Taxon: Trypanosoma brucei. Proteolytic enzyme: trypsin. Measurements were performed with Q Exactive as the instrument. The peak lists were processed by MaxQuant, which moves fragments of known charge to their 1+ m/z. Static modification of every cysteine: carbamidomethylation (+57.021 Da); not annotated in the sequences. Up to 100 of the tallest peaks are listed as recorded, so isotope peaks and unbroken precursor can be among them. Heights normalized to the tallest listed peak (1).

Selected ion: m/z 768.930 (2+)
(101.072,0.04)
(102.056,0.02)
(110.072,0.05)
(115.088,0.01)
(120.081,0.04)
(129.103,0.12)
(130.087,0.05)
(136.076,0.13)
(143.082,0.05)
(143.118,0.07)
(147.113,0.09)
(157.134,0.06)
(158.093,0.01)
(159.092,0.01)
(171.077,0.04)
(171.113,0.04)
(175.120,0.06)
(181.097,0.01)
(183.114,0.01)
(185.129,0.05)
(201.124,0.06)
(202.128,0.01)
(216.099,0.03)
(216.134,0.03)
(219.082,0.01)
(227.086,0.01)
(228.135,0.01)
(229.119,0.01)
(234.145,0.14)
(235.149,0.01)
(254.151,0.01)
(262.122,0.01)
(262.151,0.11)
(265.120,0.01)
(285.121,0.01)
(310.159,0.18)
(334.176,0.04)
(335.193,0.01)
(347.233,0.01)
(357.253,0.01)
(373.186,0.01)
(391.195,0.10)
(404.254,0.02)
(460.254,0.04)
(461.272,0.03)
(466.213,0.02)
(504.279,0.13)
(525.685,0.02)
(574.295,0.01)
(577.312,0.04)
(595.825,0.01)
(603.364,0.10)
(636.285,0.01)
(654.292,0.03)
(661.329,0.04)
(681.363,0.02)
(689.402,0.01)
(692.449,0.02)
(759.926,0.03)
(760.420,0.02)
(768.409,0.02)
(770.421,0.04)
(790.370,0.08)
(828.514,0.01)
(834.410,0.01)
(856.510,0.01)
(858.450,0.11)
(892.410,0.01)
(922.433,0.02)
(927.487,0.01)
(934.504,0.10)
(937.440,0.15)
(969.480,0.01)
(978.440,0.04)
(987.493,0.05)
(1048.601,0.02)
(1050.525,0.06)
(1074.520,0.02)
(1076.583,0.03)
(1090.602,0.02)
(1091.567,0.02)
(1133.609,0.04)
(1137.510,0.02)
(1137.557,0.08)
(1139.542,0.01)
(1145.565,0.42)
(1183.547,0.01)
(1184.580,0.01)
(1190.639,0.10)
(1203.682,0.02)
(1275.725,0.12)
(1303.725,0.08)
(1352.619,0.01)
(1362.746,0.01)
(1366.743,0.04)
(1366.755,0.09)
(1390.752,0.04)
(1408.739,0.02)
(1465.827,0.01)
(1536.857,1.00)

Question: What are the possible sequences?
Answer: AVYLRPGVGYGGLSK
P(correct): 99%

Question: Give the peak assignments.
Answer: 129.103 y1-H2O, 130.087 y1-NH3, 136.076 immonium Y, 143.118 a2, 147.113 y1, 171.113 b2, 216.134 y2-H2O, 228.135 internal GGL, 234.145 y2, 235.149 y2 13C, 254.151 internal PGV, 334.176 b3, 347.233 y3, 404.254 y4, 461.272 y5, 595.825 b12^2, 603.364 b5, 681.363 y7, 759.926 precursor-H2O^2, 828.514 a8, 856.510 b8, 934.504 y10, 1048.601 a10, 1076.583 b10, 1090.602 y11, 1133.609 b11, 1190.639 b12, 1203.682 y12, 1275.725 a13, 1303.725 b13, 1366.743 y13, 1390.752 b14, 1465.827 y14, 1536.857 precursor

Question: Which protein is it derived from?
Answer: Ribosomal protein S19, putative (Tb04.29M18.160, Q583K7), residues 80 to 94.

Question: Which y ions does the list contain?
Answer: y1, y2, y3, y4, y5, y7, y10, y11, y12, y13 and y14.

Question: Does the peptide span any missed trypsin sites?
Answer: None present.

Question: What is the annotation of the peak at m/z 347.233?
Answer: The m/z 347.233 peak is y3, meaning the last 3 residues (LSK), charge 1+.